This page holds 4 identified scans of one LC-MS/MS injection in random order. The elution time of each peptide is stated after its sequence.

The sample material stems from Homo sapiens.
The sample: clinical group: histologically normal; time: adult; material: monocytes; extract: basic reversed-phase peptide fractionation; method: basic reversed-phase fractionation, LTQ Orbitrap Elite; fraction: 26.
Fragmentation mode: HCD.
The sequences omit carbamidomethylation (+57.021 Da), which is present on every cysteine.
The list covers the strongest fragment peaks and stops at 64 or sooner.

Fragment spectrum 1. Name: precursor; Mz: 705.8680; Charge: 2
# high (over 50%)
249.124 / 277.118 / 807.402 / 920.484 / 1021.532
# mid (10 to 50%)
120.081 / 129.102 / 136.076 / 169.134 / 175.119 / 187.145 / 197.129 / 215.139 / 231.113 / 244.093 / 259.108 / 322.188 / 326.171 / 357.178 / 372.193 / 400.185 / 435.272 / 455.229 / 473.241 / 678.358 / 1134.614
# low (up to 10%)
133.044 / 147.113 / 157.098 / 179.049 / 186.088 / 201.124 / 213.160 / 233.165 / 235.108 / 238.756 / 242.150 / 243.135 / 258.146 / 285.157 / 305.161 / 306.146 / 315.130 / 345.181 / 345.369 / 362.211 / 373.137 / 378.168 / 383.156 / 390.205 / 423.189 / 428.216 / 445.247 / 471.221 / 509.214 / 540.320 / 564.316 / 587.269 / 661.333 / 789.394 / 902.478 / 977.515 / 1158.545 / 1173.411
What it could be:
* EFLTLENEIFR, secure, 99%
Peak annotations:
Imm-F	120.081
y1	175.119
internal LT-CO	187.145
internal LT-H2O	197.129
internal LT	215.139
internal LE	243.135
internal EN	244.093
a2	249.124
b2-H2O	259.108
b2	277.118
y2-NH3	305.161
y2	322.188
internal LEN	357.178
a3	362.211
b3-H2O	372.193
internal ENE	373.137
b3	390.205
y3	435.272
b4-H2O	473.241
y4	564.316
y5-NH3	661.333
y5	678.358
y6-H2O	789.394
y6	807.402
y7-H2O	902.478
y7	920.484
y8	1021.532
y9	1134.614
Retention time: 66.0 min

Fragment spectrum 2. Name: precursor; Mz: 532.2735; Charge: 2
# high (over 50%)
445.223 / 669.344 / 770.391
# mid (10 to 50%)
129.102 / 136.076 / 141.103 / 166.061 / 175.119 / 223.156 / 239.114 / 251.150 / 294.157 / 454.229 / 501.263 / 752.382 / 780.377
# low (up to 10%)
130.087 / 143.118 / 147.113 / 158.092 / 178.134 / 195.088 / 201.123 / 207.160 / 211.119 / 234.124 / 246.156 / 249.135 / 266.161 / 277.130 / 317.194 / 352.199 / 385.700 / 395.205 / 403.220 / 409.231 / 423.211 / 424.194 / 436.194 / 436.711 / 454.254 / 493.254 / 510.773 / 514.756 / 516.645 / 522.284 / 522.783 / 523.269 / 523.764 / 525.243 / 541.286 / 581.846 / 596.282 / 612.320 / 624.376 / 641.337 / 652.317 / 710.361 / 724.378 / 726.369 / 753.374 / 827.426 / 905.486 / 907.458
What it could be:
* [+43.0058]-LHTGASHAAR, secure, 99%
Peak annotations:
a1	129.102
y1-NH3	158.092
y1	175.119
internal HT-CO	211.119
internal HT	239.114
y2	246.156
a2	266.161
b2	294.157
y3	317.194
y8++	385.700
b3	395.205
b9++	445.223
y9++	454.229
y4	454.254
b5	523.269
parent-NH3++	523.764
y5	541.286
y6	612.320
y7-NH3	652.317
y7	669.344
y8-H2O	752.382
y8	770.391
y9	907.458
Retention time: 10.8 min

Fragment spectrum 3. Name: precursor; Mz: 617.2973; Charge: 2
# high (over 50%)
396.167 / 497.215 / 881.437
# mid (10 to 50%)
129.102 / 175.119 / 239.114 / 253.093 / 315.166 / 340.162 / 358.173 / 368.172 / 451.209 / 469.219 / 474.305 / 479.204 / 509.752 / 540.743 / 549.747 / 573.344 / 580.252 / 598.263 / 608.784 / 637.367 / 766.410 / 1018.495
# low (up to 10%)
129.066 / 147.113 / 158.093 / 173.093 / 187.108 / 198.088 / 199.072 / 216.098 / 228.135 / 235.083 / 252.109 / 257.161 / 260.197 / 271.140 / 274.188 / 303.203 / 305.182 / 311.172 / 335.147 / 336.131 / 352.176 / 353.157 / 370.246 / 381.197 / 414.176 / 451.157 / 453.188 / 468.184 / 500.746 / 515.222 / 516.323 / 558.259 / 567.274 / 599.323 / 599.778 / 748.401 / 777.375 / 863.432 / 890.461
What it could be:
* TNHDEYSLVR, secure, 99%
Peak annotations:
y1-NH3	158.093
y1	175.119
b2-H2O	198.088
b2-NH3	199.072
b2	216.098
y2-NH3	257.161
y2	274.188
b3-H2O	335.147
b3-NH3	336.131
b3	353.157
y3-NH3	370.246
b4-NH3	451.157
b4	468.184
y4	474.305
y8-H2O++	500.746
y8++	509.752
y9-NH3++	558.259
parent-NH3++	608.784
y5	637.367
y6-H2O	748.401
y6	766.410
y7-H2O	863.432
y7	881.437
y8	1018.495
Retention time: 18.6 min

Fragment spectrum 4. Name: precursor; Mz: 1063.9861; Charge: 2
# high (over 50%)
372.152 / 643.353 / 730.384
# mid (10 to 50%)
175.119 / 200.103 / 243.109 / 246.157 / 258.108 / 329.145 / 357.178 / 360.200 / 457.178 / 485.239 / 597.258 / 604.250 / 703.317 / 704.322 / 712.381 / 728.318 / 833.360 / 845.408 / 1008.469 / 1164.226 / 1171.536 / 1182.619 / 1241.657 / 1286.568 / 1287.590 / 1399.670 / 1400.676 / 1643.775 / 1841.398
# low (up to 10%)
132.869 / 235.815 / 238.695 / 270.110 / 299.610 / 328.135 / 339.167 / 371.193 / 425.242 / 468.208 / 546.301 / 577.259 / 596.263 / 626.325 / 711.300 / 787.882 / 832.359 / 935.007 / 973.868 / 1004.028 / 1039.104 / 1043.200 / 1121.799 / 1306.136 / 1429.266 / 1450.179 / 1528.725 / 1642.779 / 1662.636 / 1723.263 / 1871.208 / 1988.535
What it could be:
* [+43.0058]-AQELNELDYYDSPSVNAR, secure, 99%
Peak annotations:
y1	175.119
b2	243.109
y2	246.157
internal QE	258.108
internal ELN-H2O	339.167
internal ELN	357.178
y3	360.200
internal QEL	371.193
b3	372.152
b4-NH3	468.208
b4	485.239
y5	546.301
y6-NH3	626.325
y6	643.353
b6-NH3	711.300
y7-H2O	712.381
b6	728.318
y7	730.384
y8	845.408
y9	1008.469
y10	1171.536
y11	1286.568
Retention time: 57.1 min